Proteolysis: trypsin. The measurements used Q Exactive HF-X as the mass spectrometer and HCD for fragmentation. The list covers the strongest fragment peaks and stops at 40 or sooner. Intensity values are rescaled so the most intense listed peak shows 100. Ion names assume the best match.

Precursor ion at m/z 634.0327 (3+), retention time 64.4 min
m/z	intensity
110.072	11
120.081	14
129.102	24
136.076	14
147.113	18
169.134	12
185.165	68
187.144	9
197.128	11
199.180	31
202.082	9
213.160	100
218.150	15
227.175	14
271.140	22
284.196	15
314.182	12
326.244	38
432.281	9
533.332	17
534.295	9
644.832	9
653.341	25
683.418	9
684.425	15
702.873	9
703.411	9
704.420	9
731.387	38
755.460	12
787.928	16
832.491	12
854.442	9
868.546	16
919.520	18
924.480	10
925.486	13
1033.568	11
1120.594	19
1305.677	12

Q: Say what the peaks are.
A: 147.113 y1 +K, 218.150 y2 +A, 432.281 y4 +TL, 533.332 y5 +T, 832.491 y7 +GK[GG], 919.520 y8 +S, 1033.568 y9 +N, 1120.594 y10 +S, 1305.677 y13 +GGA, 653.341 y13++, 702.873 y14++ +V, 731.387 y15++ +G, 787.928 y16++ +I, 213.160 b2 +VL, 326.244 b3 +L, 129.102 y1-H2O, 644.832 y13-NH3++, 185.165 a2, 199.180 int(LL-CO), 202.082 int(SN), 227.175 int(LL), 271.140 int(GVGG), 284.196 int(LIG)

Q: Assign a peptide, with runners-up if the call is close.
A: {"VLLIGVGGASNSGK[GG]TTLAK": "secure"}

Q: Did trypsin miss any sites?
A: No.